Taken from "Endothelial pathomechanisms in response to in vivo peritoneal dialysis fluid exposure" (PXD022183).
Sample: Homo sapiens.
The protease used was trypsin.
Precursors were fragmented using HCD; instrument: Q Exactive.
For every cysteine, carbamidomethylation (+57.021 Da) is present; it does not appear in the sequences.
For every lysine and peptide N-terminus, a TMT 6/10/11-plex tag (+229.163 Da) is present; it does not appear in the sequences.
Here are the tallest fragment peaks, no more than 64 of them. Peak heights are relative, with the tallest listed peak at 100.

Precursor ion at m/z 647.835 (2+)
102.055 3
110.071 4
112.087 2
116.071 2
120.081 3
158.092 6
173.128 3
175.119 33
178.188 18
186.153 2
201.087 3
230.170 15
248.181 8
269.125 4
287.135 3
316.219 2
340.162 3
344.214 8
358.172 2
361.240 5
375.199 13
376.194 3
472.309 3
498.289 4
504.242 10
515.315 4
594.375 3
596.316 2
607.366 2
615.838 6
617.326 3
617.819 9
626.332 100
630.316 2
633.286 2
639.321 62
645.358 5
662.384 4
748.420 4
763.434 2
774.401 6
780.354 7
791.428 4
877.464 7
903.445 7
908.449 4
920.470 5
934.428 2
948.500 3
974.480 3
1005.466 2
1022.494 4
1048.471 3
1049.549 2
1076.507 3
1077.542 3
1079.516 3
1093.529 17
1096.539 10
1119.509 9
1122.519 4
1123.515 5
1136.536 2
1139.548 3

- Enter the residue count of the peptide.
  The peptide has 8 residues.

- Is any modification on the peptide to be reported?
  None to report.

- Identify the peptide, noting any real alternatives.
  ERFEEEAR
Estimated probability: 0.90
Not ruled out: ERFEEAER (0.05)
These differ by one swap of neighbours.

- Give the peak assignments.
  m/z 102.055: imm. E
m/z 112.087: imm. R-NH3
m/z 120.081: imm. F
m/z 158.092: y1-NH3
m/z 175.119: y1
m/z 230.170: whole tag
m/z 358.172: y3-NH3
m/z 375.199: y3
m/z 498.289: b2-NH3
m/z 504.242: y4
m/z 515.315: b2
m/z 633.286: y5
m/z 639.321: precursor-NH3²⁺
m/z 645.358: b3-NH3
m/z 662.384: b3
m/z 763.434: a4
m/z 774.401: b4-NH3
m/z 780.354: y6
m/z 791.428: b4
m/z 903.445: b5-NH3
m/z 920.470: b5

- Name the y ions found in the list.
  y1, y3, y4, y5 and y6.

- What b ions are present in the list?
  b2, b3, b4 and b5.